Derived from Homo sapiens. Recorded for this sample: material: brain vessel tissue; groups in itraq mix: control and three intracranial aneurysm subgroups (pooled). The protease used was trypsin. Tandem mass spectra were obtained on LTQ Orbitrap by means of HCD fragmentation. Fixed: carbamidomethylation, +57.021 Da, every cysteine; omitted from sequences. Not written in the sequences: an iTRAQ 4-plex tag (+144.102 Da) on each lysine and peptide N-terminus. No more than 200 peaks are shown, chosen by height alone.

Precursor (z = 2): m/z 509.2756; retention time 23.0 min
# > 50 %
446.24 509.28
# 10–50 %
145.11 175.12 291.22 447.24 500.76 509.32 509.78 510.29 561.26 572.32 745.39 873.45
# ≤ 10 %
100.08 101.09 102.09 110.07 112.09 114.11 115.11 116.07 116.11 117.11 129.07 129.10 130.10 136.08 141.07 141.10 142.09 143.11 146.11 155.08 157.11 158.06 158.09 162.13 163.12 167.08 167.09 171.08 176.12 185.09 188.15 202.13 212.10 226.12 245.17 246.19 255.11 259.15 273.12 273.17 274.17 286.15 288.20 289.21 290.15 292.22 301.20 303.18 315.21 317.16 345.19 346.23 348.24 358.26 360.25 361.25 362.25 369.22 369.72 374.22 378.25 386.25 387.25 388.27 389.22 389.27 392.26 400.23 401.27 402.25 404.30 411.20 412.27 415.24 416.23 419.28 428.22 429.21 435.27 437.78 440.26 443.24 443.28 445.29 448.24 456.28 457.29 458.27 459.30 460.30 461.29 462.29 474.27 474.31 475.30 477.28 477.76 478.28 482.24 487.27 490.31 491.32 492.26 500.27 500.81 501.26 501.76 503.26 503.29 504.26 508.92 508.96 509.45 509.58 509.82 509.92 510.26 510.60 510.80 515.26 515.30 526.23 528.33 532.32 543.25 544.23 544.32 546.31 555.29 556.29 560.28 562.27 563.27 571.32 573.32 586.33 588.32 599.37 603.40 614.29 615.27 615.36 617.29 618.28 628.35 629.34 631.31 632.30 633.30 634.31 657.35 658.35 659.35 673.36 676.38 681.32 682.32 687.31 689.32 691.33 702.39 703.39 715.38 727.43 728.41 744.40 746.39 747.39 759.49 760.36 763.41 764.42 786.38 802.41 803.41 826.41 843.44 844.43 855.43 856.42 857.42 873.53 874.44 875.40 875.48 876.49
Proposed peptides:
- QLAN[Deamidated]GVDR (99%)
Modifications: deamidation on N4; Calculated monoisotopic mass: 1016.5373 Da; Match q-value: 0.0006; Source protein: Complement C3 (C3, P01024); Taxon: Homo sapiens; Precursor neutral mass: 1016.537 Da
Explained peaks: immonium R-NH3 at 112.09, tag reporter at 114.11, tag reporter at 115.11, tag reporter at 116.11, tag reporter at 117.11, cleaved tag at 145.11, cleaved tag M+1 at 146.11, y1-H2O at 157.11, y1-NH3 at 158.09, y1 at 175.12, y1 M+1 at 176.12, a1 at 245.17, y2-NH3 at 273.12, b1 at 273.17, b1 M+1 at 274.17, y2 at 290.15, a2 at 358.26, b2-NH3 at 369.22, b2 at 386.25, b2 M+1 at 387.25, y3 at 389.22, y4-H2O at 428.22, y4-NH3 at 429.21, b3-NH3 at 440.26, y4 at 446.24, y4 M+1 at 447.24, y4 M+2 at 448.24, b3 at 457.29, precursor-H2O++ at 500.27, precursor-NH3++ at 500.76, precursor-NH3++ M+1 at 501.26, precursor-NH3++ M+2 at 501.76, precursor++ at 509.28, y5-H2O at 543.25, y5-NH3 at 544.23, a4 at 544.32, b4-NH3 at 555.29, b4-NH3 M+1 at 556.29, y5 at 561.26, y5 M+1 at 562.27, y5 M+2 at 563.27, b4 at 572.32, b4 M+1 at 573.32, y6-H2O at 614.29, y6-NH3 at 615.27, b5 at 629.34, y6 at 632.30, y6 M+1 at 633.30, y6 M+2 at 634.31, b6 at 728.41, y7 at 745.39, y7 M+1 at 746.39, y7 M+2 at 747.39, b7-NH3 at 826.41, b7 at 843.44, b7 M+1 at 844.43